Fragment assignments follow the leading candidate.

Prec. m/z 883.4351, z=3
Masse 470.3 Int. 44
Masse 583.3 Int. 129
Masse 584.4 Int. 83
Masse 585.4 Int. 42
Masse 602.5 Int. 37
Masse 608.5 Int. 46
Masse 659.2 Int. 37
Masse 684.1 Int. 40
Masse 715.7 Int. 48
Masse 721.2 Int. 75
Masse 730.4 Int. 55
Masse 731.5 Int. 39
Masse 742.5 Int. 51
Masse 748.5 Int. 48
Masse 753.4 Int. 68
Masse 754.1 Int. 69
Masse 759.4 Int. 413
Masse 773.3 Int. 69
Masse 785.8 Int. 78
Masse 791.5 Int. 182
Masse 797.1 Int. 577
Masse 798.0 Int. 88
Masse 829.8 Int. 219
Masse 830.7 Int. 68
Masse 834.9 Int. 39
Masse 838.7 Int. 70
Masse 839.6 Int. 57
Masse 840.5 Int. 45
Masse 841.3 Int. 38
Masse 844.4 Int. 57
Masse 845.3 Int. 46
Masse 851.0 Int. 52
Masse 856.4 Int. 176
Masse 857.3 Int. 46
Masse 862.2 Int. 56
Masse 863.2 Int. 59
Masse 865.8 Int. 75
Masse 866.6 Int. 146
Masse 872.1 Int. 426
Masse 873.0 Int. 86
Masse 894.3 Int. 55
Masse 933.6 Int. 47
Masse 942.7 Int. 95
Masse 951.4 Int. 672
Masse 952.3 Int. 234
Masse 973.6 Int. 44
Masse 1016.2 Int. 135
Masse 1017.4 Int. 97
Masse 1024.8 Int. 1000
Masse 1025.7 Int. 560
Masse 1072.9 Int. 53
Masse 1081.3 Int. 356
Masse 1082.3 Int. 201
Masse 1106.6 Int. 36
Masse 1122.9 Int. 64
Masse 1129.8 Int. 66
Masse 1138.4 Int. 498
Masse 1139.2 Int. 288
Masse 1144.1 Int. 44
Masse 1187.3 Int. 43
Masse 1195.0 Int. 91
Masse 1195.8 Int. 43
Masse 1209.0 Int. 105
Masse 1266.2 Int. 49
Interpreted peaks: 1024.8 y17^2+ | 951.4 y16^2+ | 797.1 y20^3+ | 1138.4 y19^2+ | 759.4 y19^3+ | 1081.3 y18^2+ | 829.8 y14^2+ or b14-H2O^2+ | 583.3 b5-H2O | 1195.0 y20^2+ | 730.4 b6-H2O | 973.6 y8 | 470.3 b4-H2O
Peptide: EMINLM(ox)NENNLTELEIEKEGLR (98%)
PTMs: oxidation on M6
Monoisotopic mass: 2647.2833 Da
Bonds covered: 6 of 21
Precursor neutral mass: 2647.283 Da
Order not fixed by the main ion series: E1-M2, N7-L14, E15-R22

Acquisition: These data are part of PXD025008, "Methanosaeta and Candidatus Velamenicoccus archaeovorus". Conditions of this sample: run type: fraction series; organism: Methanosaeta and Candidatus Velamenicoccus archaeovorus (enrichment culture); material: cells; medium: methanogenic medium with limonene as carbon source; fraction: gel slice 10. Protein cleavage by trypsin. Which instrument and fragmentation? LTQ Orbitrap Velos and CID. Expect fragment mass errors of up to 0.5 m/z.